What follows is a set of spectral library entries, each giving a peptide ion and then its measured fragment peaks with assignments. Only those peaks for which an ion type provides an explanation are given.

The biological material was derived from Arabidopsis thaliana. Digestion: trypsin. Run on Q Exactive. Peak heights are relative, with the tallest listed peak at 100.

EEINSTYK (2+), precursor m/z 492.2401
129.103 [81] [y1-H2O], 130.087 [37] [y1-NH3], 136.076 [66] [imm(Y)], 147.114 [59] [y1], 231.099 [38] [a2]
241.082 [35] [b2-H2O], 259.093 [11] [b2], 310.178 [48] [y2], 411.225 [21] [y3], 498.258 [44] [y4]
594.285 [10] [y5-H2O], 595.277 [49] [y5-NH3], 612.299 [100] [y5], 708.363 [8] [y6-NH3], 725.386 [52] [y6]
Conf.: 0.99

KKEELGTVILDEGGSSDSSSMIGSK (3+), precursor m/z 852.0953
129.103 [95] [b2²⁺], 130.087 [59] [y1-NH3], 147.114 [93] [y1], 291.168 [82] [y3], 404.252 [47] [y4]
796.397 [50] [y8], 885.522 [79] [b8], 911.415 [49] [y9], 998.600 [46] [b9], 1085.481 [39] [y11]
1142.506 [52] [y12], 1199.523 [100] [y13], 1328.575 [38] [y14], 1443.601 [45] [y15]
Conf.: 0.99

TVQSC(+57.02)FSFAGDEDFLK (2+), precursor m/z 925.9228
120.082 [42] [imm(F)], 129.067 [8] [internal AG], 129.104 [30] [y1-H2O], 130.087 [16] [y1-NH3], 133.044 [21] [imm(C(cam))]
147.114 [31] [y1], 173.130 [100] [a2], 198.088 [14] [internal QS-H2O], 201.125 [38] [b2], 216.099 [23] [internal QS]
228.136 [8] [internal VQ], 235.110 [9] [internal FS], 260.197 [13] [y2], 261.160 [9] [internal FL], 329.183 [27] [b3]
376.130 [8] [internal QSC(+57.02)], 407.266 [22] [y3], 522.299 [16] [y4], 633.325 [10] [y5-H2O], 651.341 [28] [y5]
766.361 [10] [y6], 816.856 [17] [y14-H2O²⁺], 823.387 [57] [y7], 894.429 [44] [y8], 1041.497 [44] [y9]
1128.527 [67] [y10], 1275.599 [42] [y11], 1435.628 [22] [y12], 1522.656 [48] [y13], 1633.683 [15] [y14-NH3]
Conf.: 0.99

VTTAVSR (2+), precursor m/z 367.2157
145.098 [5] [internal TA-CO], 155.082 [5] [internal TA-H2O], 158.094 [7] [y1-NH3], 173.093 [10] [internal TA], 173.129 [43] [a2]
175.121 [21] [y1], 183.114 [10] [b2-H2O], 185.093 [13] [internal TT-H2O], 187.109 [2] [internal VS], 201.124 [18] [b2]
203.103 [2] [internal TT], 245.126 [10] [y2-NH3], 258.147 [5] [internal AVS], 262.153 [11] [y2], 284.162 [5] [b3-H2O]
344.194 [6] [y3-NH3], 355.202 [9] [b4-H2O], 361.222 [27] [y3], 432.259 [37] [y4], 515.295 [5] [y5-H2O]
533.308 [100] [y5], 616.346 [5] [y6-H2O], 634.355 [48] [y6]
Conf.: 0.99

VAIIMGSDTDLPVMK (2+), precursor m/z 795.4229
129.103 [11] [y1-H2O], 130.087 [5] [y1-NH3], 143.119 [8] [a2], 147.113 [9] [y1], 157.135 [5] [internal AI-CO]
169.134 [10] [internal PV-CO], 171.114 [41] [b2], 185.130 [7] [internal AI], 197.130 [10] [internal PV], 199.182 [18] [internal II-CO]
217.138 [9] [internal IM-CO], 227.177 [11] [internal II], 245.133 [7] [internal IM], 260.144 [3] [y2-H2O], 278.155 [19] [y2]
284.198 [76] [b3], 298.215 [11] [internal AII], 302.155 [9] [internal IMG], 328.170 [5] [internal PVM], 369.289 [10] [a4]
377.226 [3] [y3], 397.284 [13] [b4], 415.240 [13] [internal IIMG], 429.258 [3] [internal AIIM], 456.268 [4] [y4-H2O]
474.278 [100] [y4], 587.362 [26] [y5], 702.387 [4] [y6], 803.445 [11] [y7], 918.467 [9] [y8]
1005.494 [10] [y9], 1044.507 [5] [y10-H2O], 1062.521 [66] [y10], 1175.549 [3] [y11-H2O], 1193.562 [53] [y11]
1306.650 [19] [y12], 1419.729 [3] [y13]
Conf.: 0.99

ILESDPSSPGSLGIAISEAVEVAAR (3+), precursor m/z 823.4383
143.119 [6] [internal LG-CO], 157.135 [7] [internal IA-CO], 171.114 [5] [internal LG], 175.120 [15] [y1], 185.130 [6] [internal IA]
199.182 [20] [a2], 201.125 [4] [internal SL], 217.083 [6] [internal ES], 224.104 [4] [internal SPG-H2O], 227.177 [20] [b2]
242.115 [5] [internal SPG], 242.151 [4] [internal GIA], 243.135 [4] [internal LE], 246.158 [16] [y2], 288.121 [6] [internal SEA]
314.099 [4] [internal ESD-H2O], 317.195 [14] [y3], 332.110 [6] [internal ESD], 356.219 [8] [b3], 412.222 [5] [internal PGSLG]
416.264 [23] [y4], 445.197 [4] [internal LESD], 525.308 [6] [internal PGSLGI], 540.269 [5] [b5-H2O], 545.307 [28] [y5]
558.281 [21] [b5], 644.377 [38] [y6], 655.332 [3] [b6], 715.415 [47] [y7], 742.367 [4] [b7]
811.386 [12] [b8-H2O], 820.458 [5] [y17²⁺], 829.398 [19] [b8], 844.458 [36] [y8], 913.482 [6] [y9-H2O]
931.490 [100] [y9], 1044.576 [47] [y10], 1052.495 [6] [b11-H2O], 1070.507 [7] [b11], 1115.613 [44] [y11]
1183.592 [4] [b12], 1222.604 [8] [b13-H2O], 1228.695 [5] [y12], 1240.612 [29] [b13], 1285.719 [12] [y13]
1353.703 [5] [b14], 1424.739 [8] [b15]
Conf.: 0.99